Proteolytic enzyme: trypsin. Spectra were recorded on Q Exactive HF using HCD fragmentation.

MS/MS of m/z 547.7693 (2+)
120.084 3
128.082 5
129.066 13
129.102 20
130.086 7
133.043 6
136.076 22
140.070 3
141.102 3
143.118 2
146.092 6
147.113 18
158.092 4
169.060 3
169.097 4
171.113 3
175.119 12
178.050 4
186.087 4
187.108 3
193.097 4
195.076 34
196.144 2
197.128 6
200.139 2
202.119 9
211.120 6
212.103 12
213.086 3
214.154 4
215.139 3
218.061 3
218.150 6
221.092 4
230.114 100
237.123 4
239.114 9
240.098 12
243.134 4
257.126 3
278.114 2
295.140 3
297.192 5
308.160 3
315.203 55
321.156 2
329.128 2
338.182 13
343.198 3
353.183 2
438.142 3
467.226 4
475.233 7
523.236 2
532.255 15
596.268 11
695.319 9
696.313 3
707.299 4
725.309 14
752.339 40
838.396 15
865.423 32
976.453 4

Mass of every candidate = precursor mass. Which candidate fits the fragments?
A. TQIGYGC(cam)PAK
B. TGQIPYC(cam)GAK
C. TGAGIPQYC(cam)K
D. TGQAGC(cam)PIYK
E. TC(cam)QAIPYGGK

The answer is TQIGYGC(cam)PAK, option A. The b and y ion matches total 10 for A, 3 for B, 4 for C, 1 for D and 1 for E.

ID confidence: 99%
Peak annotations: 129.102 -> y1-H2O, 130.086 -> y1-NH3, 133.043 -> imm C(cam), 136.076 -> imm Y, 141.102 -> int PA-CO, 143.118 -> int IG-CO, 147.113 -> y1, 169.097 -> int PA, 171.113 -> int IG, 193.097 -> int GY-CO, 200.139 -> y2-H2O, 202.119 -> a2, 212.103 -> b2-H2O, 213.086 -> b2-NH3, 218.061 -> int GC(cam), 218.150 -> y2, 221.092 -> int GY, 230.114 -> b2, 278.114 -> int GYG, 297.192 -> y3-H2O, 315.203 -> y3, 329.128 -> int C(cam)PA, 343.198 -> b3, 438.142 -> int GYGC(cam), 475.233 -> y4, 532.255 -> y5, 695.319 -> y6, 752.339 -> y7, 865.423 -> y8, 976.453 -> y9-NH3
Probable co-eluting peptide: QQLEEEYR/2 at m/z 547.76, with 175.119 -> y1, 257.126 -> b2, 338.182 -> y2, 467.226 -> y3, 596.268 -> y4, 725.309 -> y5, 838.396 -> y6